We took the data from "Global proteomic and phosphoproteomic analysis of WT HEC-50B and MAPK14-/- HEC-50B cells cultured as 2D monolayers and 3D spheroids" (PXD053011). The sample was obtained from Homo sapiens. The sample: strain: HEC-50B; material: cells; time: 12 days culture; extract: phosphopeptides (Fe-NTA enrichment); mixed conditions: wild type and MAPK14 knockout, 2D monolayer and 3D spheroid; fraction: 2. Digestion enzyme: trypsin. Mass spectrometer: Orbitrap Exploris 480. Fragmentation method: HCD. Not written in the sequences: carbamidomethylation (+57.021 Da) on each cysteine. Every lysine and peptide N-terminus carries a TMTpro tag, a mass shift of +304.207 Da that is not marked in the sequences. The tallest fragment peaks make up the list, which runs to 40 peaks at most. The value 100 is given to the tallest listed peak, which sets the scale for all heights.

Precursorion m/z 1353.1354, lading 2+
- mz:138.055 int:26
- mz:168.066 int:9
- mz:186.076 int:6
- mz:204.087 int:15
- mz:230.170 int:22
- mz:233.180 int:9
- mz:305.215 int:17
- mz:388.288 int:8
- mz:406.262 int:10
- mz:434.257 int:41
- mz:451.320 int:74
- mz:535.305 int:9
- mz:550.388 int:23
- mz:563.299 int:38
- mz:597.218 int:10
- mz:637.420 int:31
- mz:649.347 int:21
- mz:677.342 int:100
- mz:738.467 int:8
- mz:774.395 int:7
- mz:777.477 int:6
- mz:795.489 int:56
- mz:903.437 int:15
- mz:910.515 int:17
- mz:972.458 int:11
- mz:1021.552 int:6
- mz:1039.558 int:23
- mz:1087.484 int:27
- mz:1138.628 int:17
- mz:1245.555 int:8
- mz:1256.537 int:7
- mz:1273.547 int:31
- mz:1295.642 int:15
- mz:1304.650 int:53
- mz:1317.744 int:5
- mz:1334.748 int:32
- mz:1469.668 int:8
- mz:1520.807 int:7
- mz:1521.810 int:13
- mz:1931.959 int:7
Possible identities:
1. EENPES[+79.9663]DGEPVVEDGTSVK [firm, 99%]
Chemical formula: C98[13C]14H180N23[15N]4O47P; Explained intensity: 75%; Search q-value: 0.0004; Protein match: Golgin subfamily A member 4 (GOLGA4, Q13439)
Peak identities:
677.342,b3
451.320,y1
795.489,y5
434.257,b1
563.299,b2
1334.748,y10
1273.547,b9-H3PO4
637.420,y3
1087.484,b7-H3PO4
1039.558,y7
550.388,y2
649.347,a3
305.215,cleaved tag
910.515,y6
1138.628,y8
903.437,b5
972.458,b6-H3PO4
406.262,a1
535.305,a2
1469.668,b11-H3PO4
738.467,y4
774.395,b4
1520.807,y12
1021.552,y7-H2O
777.477,y5-H2O